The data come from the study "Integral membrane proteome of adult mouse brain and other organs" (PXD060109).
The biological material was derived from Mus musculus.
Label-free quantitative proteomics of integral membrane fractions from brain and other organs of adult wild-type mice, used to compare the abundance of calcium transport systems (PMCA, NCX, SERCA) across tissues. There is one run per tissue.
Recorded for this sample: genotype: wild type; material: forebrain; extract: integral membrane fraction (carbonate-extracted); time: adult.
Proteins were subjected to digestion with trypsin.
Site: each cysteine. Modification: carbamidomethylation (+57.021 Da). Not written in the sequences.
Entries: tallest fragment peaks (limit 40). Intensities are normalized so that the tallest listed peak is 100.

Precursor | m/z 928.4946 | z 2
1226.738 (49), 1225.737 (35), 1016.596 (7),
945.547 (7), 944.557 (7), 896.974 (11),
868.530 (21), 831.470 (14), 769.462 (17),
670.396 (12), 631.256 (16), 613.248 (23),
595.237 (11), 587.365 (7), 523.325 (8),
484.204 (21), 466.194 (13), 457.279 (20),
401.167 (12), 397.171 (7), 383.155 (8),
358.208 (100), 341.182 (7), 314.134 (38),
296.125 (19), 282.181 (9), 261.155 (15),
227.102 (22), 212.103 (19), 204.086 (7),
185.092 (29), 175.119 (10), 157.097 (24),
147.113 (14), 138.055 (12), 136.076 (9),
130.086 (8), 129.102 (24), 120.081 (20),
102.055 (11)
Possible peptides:
#1 SPESTEPLALGAFVVPNK, 99%
PTMs: none | Chemical formula: C84H134N20O27 | Monoisotopic mass: 1854.9727 Da | Cleavages seen: 10 of 17 | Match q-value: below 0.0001 | Protein match: Nuclease EXOG, mitochondrial (Exog, Q8C163)
Peak identities:
  147.113 y1
  261.155 y2
  358.208 y3
  457.279 y4
  831.470 y8
  944.557 y9
  1225.737 y12
  185.092 b2
  314.134 b3
  401.167 b4
  631.256 b6
  129.102 y1-H2O
  130.086 y1-NH3
  341.182 y3-NH3
  296.125 b3-H2O
  383.155 b4-H2O
  484.204 b5-H2O
  613.248 b6-H2O
  157.097 a2
  212.103 internal-PN
  227.102 internal-PE
  282.181 internal-PLA
  523.325 internal-PLALGA
  102.055 immonium E
  120.081 immonium F
  1226.738 y12 isotope